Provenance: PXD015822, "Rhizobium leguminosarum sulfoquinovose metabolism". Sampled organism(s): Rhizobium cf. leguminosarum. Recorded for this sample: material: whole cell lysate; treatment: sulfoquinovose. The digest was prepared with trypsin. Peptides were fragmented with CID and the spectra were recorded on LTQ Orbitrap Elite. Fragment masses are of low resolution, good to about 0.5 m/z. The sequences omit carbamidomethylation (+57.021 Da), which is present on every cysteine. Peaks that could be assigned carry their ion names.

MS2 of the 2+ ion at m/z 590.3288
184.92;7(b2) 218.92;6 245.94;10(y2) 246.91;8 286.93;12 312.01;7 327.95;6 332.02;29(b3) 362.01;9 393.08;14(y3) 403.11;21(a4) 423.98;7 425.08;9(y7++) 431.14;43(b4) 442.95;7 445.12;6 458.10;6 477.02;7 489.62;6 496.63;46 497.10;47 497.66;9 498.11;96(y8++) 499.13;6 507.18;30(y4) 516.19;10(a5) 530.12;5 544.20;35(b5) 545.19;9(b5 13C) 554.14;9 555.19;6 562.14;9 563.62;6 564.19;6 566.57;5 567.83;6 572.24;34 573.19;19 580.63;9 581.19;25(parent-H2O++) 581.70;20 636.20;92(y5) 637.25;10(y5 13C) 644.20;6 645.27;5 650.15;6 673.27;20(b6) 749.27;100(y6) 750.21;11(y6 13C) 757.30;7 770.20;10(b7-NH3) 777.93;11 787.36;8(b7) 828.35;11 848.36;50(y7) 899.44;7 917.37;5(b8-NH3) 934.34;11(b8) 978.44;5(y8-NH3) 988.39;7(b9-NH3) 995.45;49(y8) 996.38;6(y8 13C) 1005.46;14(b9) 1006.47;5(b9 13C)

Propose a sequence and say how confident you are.
AIFVLENFAR - 99%

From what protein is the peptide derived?
Long-chain-fatty-acid--CoA ligase (A4A59_35700, A0A154IS79, Rhizobium leguminosarum), residues 135 to 144 (other genes whose proteins hold it: 22).

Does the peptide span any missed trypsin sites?
No missed sites.

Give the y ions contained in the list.
y2, y3, y4, y5, y6, y7 and y8.